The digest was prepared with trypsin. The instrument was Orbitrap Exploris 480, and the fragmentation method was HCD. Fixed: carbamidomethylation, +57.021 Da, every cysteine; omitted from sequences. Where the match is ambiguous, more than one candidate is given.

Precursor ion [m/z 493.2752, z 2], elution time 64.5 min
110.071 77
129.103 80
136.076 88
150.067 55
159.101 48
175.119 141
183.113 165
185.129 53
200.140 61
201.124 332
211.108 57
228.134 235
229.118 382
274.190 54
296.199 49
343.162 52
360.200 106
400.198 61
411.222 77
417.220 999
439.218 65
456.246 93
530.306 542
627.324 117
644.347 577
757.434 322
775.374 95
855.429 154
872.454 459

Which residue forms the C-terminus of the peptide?
R = arginine.

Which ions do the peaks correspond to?
y1 = 175.119 | y4 = 360.200 | y5 = 417.220 | y6 = 530.306 | y7 = 644.347 | y8 = 757.434 | y9 = 872.454 | b2 = 229.118 | b4 = 456.246 | y5-17 = 400.198 | y7-17 = 627.324 | y9-17 = 855.429 | b2-18 = 211.108 | b4-17 = 439.218 | a2 = 201.124 | internal LN-28 = 200.140 | internal LN = 228.134 | internal DLN = 343.162

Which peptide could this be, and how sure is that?
LDLNLGGGAR
Confidence in the match: confident

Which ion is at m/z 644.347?
Ion: y7. m/z: 644.347. Corresponds to the last 7 residues (NLGGGAR), charge 1+.

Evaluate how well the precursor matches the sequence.
With a calculated m/z of 493.2749, the error comes to +0.6 ppm.

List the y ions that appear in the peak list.
y1, y4, y5, y6, y7, y8 and y9.